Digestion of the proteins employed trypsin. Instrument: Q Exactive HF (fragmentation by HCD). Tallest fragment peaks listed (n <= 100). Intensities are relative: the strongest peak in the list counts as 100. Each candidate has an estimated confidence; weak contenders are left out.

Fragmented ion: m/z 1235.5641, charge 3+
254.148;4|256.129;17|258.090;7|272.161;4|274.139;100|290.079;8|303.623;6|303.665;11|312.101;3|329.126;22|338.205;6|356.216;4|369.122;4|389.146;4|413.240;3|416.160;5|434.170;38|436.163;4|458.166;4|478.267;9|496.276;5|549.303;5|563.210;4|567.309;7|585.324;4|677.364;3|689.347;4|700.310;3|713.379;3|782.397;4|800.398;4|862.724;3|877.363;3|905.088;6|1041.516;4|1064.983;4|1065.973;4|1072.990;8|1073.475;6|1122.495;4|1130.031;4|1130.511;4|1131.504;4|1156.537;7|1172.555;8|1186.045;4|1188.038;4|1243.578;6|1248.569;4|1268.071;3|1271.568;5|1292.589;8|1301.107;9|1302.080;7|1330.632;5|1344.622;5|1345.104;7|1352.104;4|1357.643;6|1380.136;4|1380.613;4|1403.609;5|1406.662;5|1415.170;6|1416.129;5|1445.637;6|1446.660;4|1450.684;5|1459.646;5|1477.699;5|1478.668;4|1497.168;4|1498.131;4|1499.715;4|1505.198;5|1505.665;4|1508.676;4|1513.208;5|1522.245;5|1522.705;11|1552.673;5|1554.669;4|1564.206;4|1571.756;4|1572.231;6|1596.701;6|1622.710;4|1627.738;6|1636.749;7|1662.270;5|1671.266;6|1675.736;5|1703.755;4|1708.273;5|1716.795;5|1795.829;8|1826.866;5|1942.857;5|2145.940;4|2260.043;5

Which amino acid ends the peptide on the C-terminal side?
Serine [S].

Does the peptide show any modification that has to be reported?
Yes. On the peptide: carbamidomethylation on C11, deamidation on N12 and carbamidomethylation on C32.

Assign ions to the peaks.
274.14 [y3], 434.17 [y4], 329.13 [int(C[+57.0215]PA)], 256.13 [y3-H2O], 1301.11 [b24++], 1292.59 [b24-NH3++], 290.08 [int(EC[+57.0215])], 1072.99 [b20++], 1795.83 [b17], 258.09 [int(C[+57.0215]P)], 567.31 [b6-H2O], 1627.74 [b31-NH3++], 1445.64 [b14], 1357.64 [b25++], 1243.58 [b23++], 338.21 [b3-H2O], 1403.61 [y26++], 1675.74 [y16], 416.16 [y4-H2O], 1513.21 [b29-H2O++], 2260.04 [y21], 1477.70 [b28-H2O++], 496.28 [b5-H2O], 1330.63 [b13], 782.40 [b8-H2O], 389.15 [int(VEC[+57.0215])], 1130.51 [y21++], 254.15 [int(LGT-H2O)], 1571.76 [b30++], 563.21 [y5], 356.22 [b3], 272.16 [int(LGT)], 458.17 [int(EC[+57.0215]PA)], 1188.04 [y22++], 585.32 [b6], 713.38 [b7], 413.24 [b4], 877.36 [y9]

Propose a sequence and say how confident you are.
EILGTAQSVGC[+57.0215]N[+0.9840]VDGRHPHDIIDDINSGAVEC[+57.0215]PAS - 90%